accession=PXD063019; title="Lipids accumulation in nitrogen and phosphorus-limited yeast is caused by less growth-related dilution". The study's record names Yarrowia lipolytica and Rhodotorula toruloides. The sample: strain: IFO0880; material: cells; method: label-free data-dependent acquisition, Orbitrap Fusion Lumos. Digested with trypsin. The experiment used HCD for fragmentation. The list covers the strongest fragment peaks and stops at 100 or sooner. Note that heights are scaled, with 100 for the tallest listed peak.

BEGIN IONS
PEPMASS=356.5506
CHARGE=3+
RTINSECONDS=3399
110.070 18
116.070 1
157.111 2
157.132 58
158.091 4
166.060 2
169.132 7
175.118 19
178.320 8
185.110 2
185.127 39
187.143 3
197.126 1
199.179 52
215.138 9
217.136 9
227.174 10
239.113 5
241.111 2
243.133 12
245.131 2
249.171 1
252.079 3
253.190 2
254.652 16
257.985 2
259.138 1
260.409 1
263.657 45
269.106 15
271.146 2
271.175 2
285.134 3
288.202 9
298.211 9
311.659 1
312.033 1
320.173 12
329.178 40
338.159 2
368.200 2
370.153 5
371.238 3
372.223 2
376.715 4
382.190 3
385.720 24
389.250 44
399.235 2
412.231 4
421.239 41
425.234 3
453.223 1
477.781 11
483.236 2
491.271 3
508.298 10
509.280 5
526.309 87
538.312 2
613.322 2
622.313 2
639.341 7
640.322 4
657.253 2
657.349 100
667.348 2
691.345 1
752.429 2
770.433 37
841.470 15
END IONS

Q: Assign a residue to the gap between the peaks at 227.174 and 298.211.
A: The spacing of 71.037 matches alanine (A), whose residue mass is 71.037.

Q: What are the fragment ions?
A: {"y1": 175.12, "y2": 288.20, "y3": 389.25, "y4": 526.31, "y4++": 263.66, "y5": 657.35, "y5++": 329.18, "y6": 770.43, "y6++": 385.72, "y7": 841.47, "y7++": 421.24, "y8++": 477.78, "b2": 227.17, "b3": 298.21, "y1-NH3": 158.09, "y2-NH3": 271.18, "y3-H2O": 371.24, "y3-NH3": 372.22, "y4-H2O": 508.30, "y4-NH3": 509.28, "y4-H2O++": 254.65, "y5-H2O": 639.34, "y5-NH3": 640.32, "y5-H2O++": 320.17, "y6-H2O": 752.43, "y6-H2O++": 376.72, "y7-H2O++": 412.23, "a2": 199.18, "LA-CO internal": 157.13, "LA internal": 185.13, "TL-CO internal": 187.14, "TL internal": 215.14, "LM-CO internal": 217.14, "HT internal": 239.11, "MH-CO internal": 241.11, "LM internal": 245.13, "MH internal": 269.11, "MHT internal": 370.15, "LMH internal": 382.19, "ALMH internal": 453.22, "LMHT internal": 483.24, "immonium H": 110.07}

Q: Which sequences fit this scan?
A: LLALMHTLR
Assignment confidence: almost certain, 99%

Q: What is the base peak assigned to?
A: m/z 657.349 is labelled y5, which refers to the last 5 residues (MHTLR), charge 1+.

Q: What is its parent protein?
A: Class E vacuolar protein-sorting machinery protein HSE1 (FGENESH: predicted gene_1.808, A0A0K3C8K1, Rhodotorula toruloides), residues 309 to 317; the same sequence is also encoded elsewhere (other genes: 3).

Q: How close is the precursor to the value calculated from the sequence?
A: Theory gives m/z 356.5513; the error is then -2.0 ppm.

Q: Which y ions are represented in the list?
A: y1, y2, y3, y4, y5, y6, y7 and y8.